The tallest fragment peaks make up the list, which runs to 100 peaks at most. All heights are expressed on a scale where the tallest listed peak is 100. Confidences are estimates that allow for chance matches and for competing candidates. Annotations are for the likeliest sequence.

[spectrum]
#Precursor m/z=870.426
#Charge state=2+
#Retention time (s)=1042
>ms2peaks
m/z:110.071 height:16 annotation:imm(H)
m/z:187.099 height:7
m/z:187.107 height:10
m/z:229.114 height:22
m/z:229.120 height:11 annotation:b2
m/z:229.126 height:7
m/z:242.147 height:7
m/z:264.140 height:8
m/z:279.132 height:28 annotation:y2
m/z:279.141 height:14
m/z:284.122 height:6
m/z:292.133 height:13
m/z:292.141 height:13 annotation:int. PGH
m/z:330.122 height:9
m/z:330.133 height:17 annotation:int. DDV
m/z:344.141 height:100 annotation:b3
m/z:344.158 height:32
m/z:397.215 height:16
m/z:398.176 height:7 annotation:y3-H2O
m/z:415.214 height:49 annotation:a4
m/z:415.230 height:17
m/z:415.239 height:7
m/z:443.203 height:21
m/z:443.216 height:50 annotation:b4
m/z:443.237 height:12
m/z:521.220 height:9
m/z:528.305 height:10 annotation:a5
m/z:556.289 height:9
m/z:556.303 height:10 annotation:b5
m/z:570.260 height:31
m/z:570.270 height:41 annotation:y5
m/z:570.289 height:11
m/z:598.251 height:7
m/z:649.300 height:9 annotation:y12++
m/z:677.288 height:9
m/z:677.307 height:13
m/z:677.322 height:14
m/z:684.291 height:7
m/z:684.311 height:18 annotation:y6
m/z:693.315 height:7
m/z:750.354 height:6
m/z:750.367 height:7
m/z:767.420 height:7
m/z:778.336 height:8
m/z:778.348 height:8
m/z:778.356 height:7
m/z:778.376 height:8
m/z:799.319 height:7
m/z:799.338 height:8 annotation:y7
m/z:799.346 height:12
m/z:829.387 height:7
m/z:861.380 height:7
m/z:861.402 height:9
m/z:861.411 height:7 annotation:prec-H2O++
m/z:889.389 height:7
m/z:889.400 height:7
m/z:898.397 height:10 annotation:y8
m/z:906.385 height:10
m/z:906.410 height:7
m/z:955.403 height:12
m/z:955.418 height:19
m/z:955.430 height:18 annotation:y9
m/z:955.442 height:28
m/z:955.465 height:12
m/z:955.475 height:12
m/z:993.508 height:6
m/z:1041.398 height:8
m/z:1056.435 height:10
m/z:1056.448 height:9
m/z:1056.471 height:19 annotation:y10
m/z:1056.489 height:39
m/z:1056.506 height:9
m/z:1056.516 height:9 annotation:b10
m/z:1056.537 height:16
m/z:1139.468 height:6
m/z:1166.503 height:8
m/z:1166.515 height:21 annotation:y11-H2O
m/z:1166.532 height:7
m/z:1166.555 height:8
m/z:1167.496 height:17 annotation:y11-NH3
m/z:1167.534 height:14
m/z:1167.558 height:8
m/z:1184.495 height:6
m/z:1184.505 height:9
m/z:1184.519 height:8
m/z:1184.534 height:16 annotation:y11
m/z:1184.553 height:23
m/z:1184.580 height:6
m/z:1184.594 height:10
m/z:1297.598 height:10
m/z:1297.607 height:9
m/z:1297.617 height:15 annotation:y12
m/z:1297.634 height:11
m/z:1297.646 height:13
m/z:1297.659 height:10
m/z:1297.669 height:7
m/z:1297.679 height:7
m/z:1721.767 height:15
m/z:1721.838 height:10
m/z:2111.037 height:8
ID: LDDVIQTGVDNPGHPY, almost certain
Formula: C76H114N20O27
Calculated monoisotopic mass: 1738.8162 Da
Bond coverage: 11 of 15
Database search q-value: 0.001
From protein: Creatine kinase B-type (CKB, P12277)
Residues: 53-68
Taxon: Homo sapiens
Residues whose order the peaks leave open: L1-D2, P12-H14, P15-Y16

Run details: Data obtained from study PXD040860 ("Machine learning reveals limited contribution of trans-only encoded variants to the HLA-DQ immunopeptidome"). Organism of origin: Homo sapiens. Sample conditions: run type: fraction series; strain: IHW09060; material: HLA-homozygous B lymphoblastoid cells; medium: RPMI with 15% fetal bovine serum and sodium pyruvate; extract: HLA-DQ-bound peptides (SPVL3 antibody affinity eluate); fraction: RP-HPLC fraction 20. Protease treatment was omitted before the peptides were measured. The experiment used TripleTOF 5600 as its mass spectrometer.